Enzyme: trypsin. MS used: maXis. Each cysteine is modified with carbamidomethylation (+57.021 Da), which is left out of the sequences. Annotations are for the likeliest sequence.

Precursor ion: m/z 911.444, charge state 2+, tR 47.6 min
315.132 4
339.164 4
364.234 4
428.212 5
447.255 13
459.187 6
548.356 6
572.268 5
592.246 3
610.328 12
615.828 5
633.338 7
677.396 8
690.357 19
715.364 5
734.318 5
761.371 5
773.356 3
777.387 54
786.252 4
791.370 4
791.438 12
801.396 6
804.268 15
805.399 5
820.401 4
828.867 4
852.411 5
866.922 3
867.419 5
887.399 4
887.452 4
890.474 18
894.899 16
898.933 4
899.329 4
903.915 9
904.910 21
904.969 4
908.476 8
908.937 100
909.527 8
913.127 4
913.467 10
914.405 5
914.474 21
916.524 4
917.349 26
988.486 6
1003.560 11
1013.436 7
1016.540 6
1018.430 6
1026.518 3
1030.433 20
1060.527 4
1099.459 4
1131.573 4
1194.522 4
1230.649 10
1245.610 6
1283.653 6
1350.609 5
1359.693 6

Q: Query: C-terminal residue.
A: Alanine (A).

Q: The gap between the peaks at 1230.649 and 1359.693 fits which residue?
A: The spacing comes out at 129.044. That corresponds to glutamate (E), residue mass 129.043.

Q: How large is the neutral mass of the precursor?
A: First m/z − 1.00728, then × 2: 1820.873 Da.

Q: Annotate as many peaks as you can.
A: 592.246 -> y5, 364.234 -> b3 +HII, 548.356 -> b5 +AL, 677.396 -> b6 +E, 791.438 -> b7 +N, 1016.540 -> b9 +PQ, 1131.573 -> b10 +D, 1230.649 -> b11 +V, 615.828 -> b11++, 1359.693 -> b12 +E, 801.396 -> b14++ +QN, 866.922 -> b15++ +M, 1013.436 -> y9-H2O, 867.419 -> b15++ isotope

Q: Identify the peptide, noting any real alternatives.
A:
- HIIALENPQDVEQNMA (confidence 99%)